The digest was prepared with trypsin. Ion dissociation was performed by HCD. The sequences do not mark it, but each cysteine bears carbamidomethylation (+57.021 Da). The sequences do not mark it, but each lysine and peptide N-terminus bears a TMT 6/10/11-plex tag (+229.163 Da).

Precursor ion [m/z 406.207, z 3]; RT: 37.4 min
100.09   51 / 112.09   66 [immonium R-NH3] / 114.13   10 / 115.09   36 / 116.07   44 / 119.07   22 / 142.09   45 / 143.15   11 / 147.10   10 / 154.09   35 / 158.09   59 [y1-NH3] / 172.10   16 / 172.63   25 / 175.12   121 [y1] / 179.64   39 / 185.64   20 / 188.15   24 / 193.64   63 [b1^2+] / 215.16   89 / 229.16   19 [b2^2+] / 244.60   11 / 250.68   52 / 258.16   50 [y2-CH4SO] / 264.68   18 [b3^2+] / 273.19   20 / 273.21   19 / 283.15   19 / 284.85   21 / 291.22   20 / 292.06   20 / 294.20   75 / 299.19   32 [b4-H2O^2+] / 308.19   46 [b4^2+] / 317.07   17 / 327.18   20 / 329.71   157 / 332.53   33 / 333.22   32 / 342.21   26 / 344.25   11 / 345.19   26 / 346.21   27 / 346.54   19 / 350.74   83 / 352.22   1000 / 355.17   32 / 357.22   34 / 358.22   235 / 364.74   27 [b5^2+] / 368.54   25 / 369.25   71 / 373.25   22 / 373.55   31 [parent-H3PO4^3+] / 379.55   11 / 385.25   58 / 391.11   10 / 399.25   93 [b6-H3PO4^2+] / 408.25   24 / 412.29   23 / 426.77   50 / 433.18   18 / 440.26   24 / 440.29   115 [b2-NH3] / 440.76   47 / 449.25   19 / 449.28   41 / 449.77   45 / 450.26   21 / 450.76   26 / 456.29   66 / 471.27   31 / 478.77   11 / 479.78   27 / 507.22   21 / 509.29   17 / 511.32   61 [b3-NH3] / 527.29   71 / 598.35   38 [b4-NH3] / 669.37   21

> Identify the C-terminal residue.
R (arginine).

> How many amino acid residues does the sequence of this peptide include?
Residues: 8.

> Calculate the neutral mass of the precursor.
M = (m/z − 1.00728) × 3 = 1215.599 Da.

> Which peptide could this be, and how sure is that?
  RAASLS(ph)M(ox)R 85%
  RAAS(ph)LSM(ox)R 15%

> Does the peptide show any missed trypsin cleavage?
Missed after R1; count 1.

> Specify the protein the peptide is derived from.
BCL2/adenovirus E1B 19 kDa protein-interacting protein 3-like (Bnip3l, Q9Z2F7), residues 162 to 169.

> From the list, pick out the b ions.
b1, b2, b3, b4 and b5.